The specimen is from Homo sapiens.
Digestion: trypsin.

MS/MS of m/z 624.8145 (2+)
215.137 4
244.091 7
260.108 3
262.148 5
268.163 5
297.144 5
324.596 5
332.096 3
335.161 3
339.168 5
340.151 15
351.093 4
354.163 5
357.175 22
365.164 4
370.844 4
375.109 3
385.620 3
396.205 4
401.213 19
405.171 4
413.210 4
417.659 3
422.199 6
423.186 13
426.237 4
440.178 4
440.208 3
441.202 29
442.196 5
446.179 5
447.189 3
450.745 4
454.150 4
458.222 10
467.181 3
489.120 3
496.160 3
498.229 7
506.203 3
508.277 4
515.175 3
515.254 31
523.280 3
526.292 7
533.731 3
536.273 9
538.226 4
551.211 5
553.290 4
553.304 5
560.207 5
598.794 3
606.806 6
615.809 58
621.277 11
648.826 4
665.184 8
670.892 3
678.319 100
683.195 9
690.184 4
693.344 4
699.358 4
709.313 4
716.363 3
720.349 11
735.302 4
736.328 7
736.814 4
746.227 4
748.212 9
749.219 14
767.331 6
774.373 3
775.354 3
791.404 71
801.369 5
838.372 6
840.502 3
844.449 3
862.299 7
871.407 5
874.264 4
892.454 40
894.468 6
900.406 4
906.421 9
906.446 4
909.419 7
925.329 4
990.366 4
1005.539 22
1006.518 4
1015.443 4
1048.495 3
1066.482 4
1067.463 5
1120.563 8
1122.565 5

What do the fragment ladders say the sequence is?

Converting the precursor at m/z 624.8145 (2+) to neutral mass gives 1247.614 Da.

y series, reading in from the C-terminus, initial value water plus a proton (19.018):
y? 401.213: +382.195 = a gap, left open
y? 515.254: +114.041 = N
y? 678.319: +163.065 = Y
y? 791.404: +113.085 = L/I
y? 892.454: +101.050 = T
y? 1005.539: +113.085 = L/I
y? 1120.563: +115.024 = D
How far from the last y ion to MH+? 128.06 = Q

b ladder, read from the N-terminal end, beginning with a proton (1.007):
b2 244.091: +243.084 = a gap (could be D + Q, or E + N, or G + W, in either order)
b3 357.175: +113.084 = L/I
b4 458.222: +101.047 = T

Reading, N- to C-terminus: QDLTLYN[gap 382.195] (unresolved stretches are given as masses). Mass does not tell L from I, so L stands for either.

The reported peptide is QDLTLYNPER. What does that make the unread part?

382.195: PER, 382.196 by calculation
Calculated mass 1247.615 Da; observed 1247.614 Da.

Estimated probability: 99%
Fragment matches:
ion	m/z
internal LT	215.137
b2	244.091
b3-H2O	339.168
b3-NH3	340.151
b3	357.175
y6^2	396.205
y3	401.213
b4-H2O	440.208
b4-NH3	441.202
b4	458.222
y4-NH3	498.229
y4	515.254
b5-H2O	553.304
prec-H2O^2	615.809
y5	678.319
b6-H2O	716.363
y6-NH3	774.373
y6	791.404
y7	892.454
y8	1005.539
y9	1120.563